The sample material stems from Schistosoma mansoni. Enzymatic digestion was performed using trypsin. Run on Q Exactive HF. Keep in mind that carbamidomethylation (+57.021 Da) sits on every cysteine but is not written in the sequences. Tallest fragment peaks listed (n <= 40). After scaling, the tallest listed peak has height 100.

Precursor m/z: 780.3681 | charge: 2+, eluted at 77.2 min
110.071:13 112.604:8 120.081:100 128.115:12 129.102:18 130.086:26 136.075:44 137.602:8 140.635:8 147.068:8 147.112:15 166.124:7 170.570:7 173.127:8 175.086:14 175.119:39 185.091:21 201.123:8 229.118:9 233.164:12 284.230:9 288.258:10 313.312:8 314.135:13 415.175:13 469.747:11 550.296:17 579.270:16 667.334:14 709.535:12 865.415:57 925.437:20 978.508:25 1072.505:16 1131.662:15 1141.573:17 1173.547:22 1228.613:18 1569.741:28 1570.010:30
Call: TTESYIWEFLDR
Probability: 99%
Runners-up: -
Bond coverage: 6 of 11; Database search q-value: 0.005; Measured neutral mass: 1558.722 Da
Matched peaks: 175.119 y1 +R | 550.296 y4 +FLD | 865.415 y6 +WE | 978.508 y7 +I | 1141.573 y8 +Y | 1228.613 y9 +S | 185.091 b2-18 | 314.135 b3-18 | 201.123 internal LD-28 | 229.118 internal LD | 120.081 F immonium | 136.075 Y immonium